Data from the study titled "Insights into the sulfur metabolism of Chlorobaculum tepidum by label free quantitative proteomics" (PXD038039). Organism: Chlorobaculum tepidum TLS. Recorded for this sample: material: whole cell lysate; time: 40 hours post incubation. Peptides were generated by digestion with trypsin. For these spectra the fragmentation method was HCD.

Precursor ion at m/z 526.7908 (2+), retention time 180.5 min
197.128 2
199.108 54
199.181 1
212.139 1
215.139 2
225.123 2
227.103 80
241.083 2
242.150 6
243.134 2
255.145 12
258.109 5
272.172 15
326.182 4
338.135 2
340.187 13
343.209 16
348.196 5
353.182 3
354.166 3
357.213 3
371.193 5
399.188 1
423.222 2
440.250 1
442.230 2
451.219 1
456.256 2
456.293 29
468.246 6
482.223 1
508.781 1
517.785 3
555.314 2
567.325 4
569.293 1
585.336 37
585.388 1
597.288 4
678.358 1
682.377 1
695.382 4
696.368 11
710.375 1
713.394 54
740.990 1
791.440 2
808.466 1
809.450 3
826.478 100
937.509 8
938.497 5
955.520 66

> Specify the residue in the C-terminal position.
R = arginine.

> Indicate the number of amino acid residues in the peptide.
Number of residues: 9.

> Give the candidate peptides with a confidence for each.
PELQELAPR (firm, 99%)

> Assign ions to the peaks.
272.172: y2
343.209: y3
456.293: y4
585.336: y5
713.394: y6
826.478: y7
955.520: y8
227.103: b2
340.187: b3
468.246: b4
597.288: b5
710.375: b6
255.145: y2-NH3
326.182: y3-NH3
567.325: y5-H2O
695.382: y6-H2O
696.368: y6-NH3
348.196: y6-H2O++
808.466: y7-H2O
809.450: y7-NH3
937.509: y8-H2O
938.497: y8-NH3
451.219: b4-NH3
199.108: a2
440.250: a4
569.293: a5
682.377: a6
517.785: prec-H2O++
215.139: int(EL-CO)
225.123: int(EL-H2O)
242.150: int(LQ)
243.134: int(EL)
258.109: int(QE)
353.182: int(ELQ-H2O)
371.193: int(ELQ)
442.230: int(QELA)

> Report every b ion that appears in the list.
b2, b3, b4, b5 and b6.

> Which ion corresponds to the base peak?
The peak at m/z 826.478 comes from y7, that is, the last 7 residues (LQELAPR), charge 1+.